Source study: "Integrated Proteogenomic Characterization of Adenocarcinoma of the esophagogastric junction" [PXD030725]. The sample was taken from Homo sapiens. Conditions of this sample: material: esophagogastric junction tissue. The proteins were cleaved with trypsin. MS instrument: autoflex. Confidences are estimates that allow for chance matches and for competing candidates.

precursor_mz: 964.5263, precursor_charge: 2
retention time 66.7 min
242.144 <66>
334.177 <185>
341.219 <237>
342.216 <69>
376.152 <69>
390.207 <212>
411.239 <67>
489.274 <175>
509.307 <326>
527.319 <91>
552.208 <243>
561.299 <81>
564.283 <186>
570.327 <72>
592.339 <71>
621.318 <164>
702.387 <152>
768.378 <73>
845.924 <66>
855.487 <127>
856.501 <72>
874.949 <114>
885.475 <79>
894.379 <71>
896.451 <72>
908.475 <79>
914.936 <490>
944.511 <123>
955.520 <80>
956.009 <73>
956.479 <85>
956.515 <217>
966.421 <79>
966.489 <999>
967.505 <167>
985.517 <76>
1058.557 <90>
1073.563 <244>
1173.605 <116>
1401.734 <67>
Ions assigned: 509.307 is b5-H2O; 1073.563 is y9; 341.219 is b3; 390.207 is y3; 489.274 is y4; 967.505 is b9-NH3; 702.387 is y6; 855.487 is b8; 944.511 is y8; 527.319 is b5; 955.520 is precursor-H2O^2+; 956.009 is precursor-NH3^2+; 570.327 is y5-H2O; 1401.734 is y12
Candidate peptides: {"IQVSVTNLEELNVVQSR": "90%"}
Modified residues: none | Chemical formula: C82H142N24O29 | Precursor error: +0.3 ppm | Bonds covered: 7 of 16 | Neutral mass: 1927.038 Da | Residues the ladder does not order: I1-V3, S4-V5, T6-L8, E10-L11, N12-V13, Q15-R17